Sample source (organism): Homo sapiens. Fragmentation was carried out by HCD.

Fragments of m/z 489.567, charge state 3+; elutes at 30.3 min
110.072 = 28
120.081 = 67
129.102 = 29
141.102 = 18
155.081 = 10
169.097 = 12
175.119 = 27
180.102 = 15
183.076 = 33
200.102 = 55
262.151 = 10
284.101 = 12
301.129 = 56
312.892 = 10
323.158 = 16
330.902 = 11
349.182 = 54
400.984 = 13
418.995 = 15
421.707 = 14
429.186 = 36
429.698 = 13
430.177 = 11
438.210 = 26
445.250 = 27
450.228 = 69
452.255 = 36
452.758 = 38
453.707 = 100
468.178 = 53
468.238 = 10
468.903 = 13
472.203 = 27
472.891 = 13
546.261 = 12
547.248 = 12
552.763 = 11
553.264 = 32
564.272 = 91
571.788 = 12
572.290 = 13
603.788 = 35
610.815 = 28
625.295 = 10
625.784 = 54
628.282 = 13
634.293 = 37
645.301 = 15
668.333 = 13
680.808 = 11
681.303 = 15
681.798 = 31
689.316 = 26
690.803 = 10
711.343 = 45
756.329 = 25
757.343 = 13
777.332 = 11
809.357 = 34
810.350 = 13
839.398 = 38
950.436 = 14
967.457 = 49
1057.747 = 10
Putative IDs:
1) AQYHQQFNTSSR: very strong
Modifications: none
Formula: C62H91N21O21
Theoretical neutral mass: 1465.6698 Da
Bond coverage: 10 of 11
Neutral mass: 1465.679 Da
What each peak is: 110.072 -> imm. H | 120.081 -> imm. F | 175.119 -> y1 | 183.076 -> b2-NH3 | 200.102 -> b2 | 262.151 -> y2 | 301.129 -> internal-YH | 349.182 -> y3 | 429.186 -> internal-QYH | 450.228 -> y4 | 546.261 -> y5-H2O | 547.248 -> y5-NH3 | 552.763 -> y9²⁺ | 564.272 -> y5 | 625.784 -> y10-NH3²⁺ | 628.282 -> b5 | 634.293 -> y10²⁺ | 689.316 -> y11-H2O²⁺ | 711.343 -> y6 | 839.398 -> y7 | 950.436 -> y8-NH3 | 967.457 -> y8